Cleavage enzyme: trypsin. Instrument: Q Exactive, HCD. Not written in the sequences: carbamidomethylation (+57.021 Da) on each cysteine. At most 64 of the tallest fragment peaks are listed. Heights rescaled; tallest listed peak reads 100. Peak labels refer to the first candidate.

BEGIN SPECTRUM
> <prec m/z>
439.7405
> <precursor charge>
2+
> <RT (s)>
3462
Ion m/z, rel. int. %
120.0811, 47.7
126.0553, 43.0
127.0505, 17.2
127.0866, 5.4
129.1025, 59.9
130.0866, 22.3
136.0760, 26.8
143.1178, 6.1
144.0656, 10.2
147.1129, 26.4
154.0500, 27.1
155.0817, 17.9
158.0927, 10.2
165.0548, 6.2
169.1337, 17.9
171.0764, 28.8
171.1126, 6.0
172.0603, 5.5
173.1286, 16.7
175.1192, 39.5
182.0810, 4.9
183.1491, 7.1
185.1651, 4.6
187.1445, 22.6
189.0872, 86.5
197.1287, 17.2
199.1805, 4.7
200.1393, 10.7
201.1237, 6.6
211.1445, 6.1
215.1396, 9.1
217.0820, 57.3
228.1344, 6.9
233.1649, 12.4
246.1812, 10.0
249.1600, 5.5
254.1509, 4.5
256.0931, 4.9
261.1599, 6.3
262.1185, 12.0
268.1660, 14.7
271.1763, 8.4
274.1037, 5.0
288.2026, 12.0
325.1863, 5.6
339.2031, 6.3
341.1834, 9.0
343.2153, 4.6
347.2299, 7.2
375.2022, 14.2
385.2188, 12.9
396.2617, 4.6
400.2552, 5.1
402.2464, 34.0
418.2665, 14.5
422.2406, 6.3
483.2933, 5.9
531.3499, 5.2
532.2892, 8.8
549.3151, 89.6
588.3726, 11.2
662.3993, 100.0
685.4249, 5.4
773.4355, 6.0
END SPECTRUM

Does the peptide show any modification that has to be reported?
None to report.

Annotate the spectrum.
175.1192 → y1
288.2026 → y2
402.2464 → y3
549.3151 → y4
662.3993 → y5
217.0820 → b2
158.0927 → y1-NH3
271.1763 → y2-NH3
385.2188 → y3-NH3
532.2892 → y4-NH3
773.4355 → y6-H2O
189.0872 → a2
200.1393 → int. NL-CO
228.1344 → int. NL
233.1649 → int. LF-CO
261.1599 → int. LF
262.1185 → int. FN
375.2022 → int. LFN
120.0811 → immonium F

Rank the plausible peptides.
SELFNLR, 0.98